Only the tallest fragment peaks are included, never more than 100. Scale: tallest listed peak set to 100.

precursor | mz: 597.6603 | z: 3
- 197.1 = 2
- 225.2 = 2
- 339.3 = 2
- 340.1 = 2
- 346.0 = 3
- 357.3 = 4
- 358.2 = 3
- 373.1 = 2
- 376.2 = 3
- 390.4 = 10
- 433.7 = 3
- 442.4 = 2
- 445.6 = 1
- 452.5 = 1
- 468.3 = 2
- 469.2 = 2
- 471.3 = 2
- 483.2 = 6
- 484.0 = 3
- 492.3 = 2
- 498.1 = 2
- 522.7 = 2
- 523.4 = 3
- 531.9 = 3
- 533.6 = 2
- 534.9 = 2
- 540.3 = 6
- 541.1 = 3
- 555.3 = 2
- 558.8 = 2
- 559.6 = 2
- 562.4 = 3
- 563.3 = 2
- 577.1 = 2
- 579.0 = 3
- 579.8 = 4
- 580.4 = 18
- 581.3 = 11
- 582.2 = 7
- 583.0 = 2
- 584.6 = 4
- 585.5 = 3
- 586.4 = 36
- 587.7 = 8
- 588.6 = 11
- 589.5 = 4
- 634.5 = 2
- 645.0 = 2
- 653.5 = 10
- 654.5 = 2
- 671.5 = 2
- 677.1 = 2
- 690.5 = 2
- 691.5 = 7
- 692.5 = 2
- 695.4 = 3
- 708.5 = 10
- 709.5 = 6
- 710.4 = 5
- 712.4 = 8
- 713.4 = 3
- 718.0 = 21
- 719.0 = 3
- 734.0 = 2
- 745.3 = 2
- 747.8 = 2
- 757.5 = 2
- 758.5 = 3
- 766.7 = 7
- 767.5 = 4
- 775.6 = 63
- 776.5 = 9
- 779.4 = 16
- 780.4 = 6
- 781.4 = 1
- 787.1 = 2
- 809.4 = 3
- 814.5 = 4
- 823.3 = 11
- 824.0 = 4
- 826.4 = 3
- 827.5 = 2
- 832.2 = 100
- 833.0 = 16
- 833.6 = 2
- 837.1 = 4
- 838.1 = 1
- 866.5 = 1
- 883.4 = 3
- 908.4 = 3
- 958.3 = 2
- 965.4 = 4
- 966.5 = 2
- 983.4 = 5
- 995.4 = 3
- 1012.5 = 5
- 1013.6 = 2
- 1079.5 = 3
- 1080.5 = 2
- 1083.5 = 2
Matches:
* KLDEILNGEAQGFTKK (confidence 0.99)
Modified residues: none; Error: +0.9 ppm; Explained intensity: 53%; Cleavages seen: 12 of 15; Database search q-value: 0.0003
Fragment matches:
| m/z | ion |
|---|---|
| 376.2 | y3 |
| 523.4 | y4 |
| 580.4 | y5 |
| 779.4 | y7 |
| 390.4 | y7^2 |
| 908.4 | y8 |
| 965.4 | y9 |
| 1079.5 | y10 |
| 540.3 | y10^2 |
| 653.5 | y12^2 |
| 718.0 | y13^2 |
| 775.6 | y14^2 |
| 832.2 | y15^2 |
| 357.3 | b3 |
| 712.4 | b6 |
| 826.4 | b7 |
| 883.4 | b8 |
| 1012.5 | b9 |
| 1083.5 | b10 |
| 695.4 | b6-NH3 |
| 809.4 | b7-NH3 |
| 708.5 | b13^2 or y6 |
| 713.4 | b6+i |
| 780.4 | y7+i |
| 827.5 | b7+i |
| 966.5 | y9+i |
| 1013.6 | b9+i |
| 1080.5 | y10+i |

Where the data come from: Digestion enzyme: trypsin. The peptide ions were fragmented by CID; the mass spectrometer was LTQ Orbitrap. Fragment masses are of low resolution, good to about 0.5 m/z.